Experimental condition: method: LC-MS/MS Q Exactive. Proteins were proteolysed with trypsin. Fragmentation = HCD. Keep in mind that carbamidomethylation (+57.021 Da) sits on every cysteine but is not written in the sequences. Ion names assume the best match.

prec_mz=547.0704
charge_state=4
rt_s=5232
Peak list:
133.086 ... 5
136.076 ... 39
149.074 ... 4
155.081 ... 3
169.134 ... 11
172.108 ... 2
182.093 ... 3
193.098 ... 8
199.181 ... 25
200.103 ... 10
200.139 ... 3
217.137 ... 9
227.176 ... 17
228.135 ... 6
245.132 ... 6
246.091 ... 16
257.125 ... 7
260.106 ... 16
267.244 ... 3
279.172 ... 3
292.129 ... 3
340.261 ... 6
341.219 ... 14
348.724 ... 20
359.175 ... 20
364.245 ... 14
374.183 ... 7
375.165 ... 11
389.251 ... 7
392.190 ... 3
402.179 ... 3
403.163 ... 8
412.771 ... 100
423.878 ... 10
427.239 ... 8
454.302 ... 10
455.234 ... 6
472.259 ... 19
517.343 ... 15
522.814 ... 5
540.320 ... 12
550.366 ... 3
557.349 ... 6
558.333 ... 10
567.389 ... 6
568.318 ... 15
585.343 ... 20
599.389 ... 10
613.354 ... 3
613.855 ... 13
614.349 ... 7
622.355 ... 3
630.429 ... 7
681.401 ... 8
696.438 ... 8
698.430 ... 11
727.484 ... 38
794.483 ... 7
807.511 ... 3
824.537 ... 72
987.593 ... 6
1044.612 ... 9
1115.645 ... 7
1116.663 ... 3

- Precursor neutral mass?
  M = (m/z − 1.00728) × 4 = 2184.252 Da.

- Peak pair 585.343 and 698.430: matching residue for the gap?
  Gap 113.087: leucine or isoleucine (L/I), residue mass 113.084.

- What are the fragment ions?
  517.343 = y4, 630.429 = y5 +I, 727.484 = y6 +P, 364.245 = y6^2+, 824.537 = y7 +P, 412.771 = y7^2+, 987.593 = y8 +Y, 1044.612 = y9 +G, 522.814 = y9^2+, 1115.645 = y10 +A, 558.333 = y10^2+, 622.355 = y11^2+ +Q, 227.176 = b2 +LL, 472.259 = b4 +MN, 585.343 = b5 +L, 698.430 = b6 +I, 200.139 = y3-17^2+, 807.511 = y7-17, 613.354 = y11-18^2+, 613.855 = y11-17^2+, 455.234 = b4-17, 568.318 = b5-17, 681.401 = b6-17, 794.483 = b7-17, 199.181 = a2, 557.349 = a5, 172.108 = QA-28 internal, 200.103 = QA internal, 217.137 = LM-28 internal, 228.135 = NL internal, 245.132 = LM internal, 246.091 = MN internal, 257.125 = QAG internal, 260.106 = MQ internal, 292.129 = AGY internal, 340.261 = LIL internal, 341.219 = NLI internal, 359.175 = LMN internal, 454.302 = NLIL internal, 136.076 = immonium Y

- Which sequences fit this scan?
  LLMNLILMQAGYPPITIRK (firm, 99%)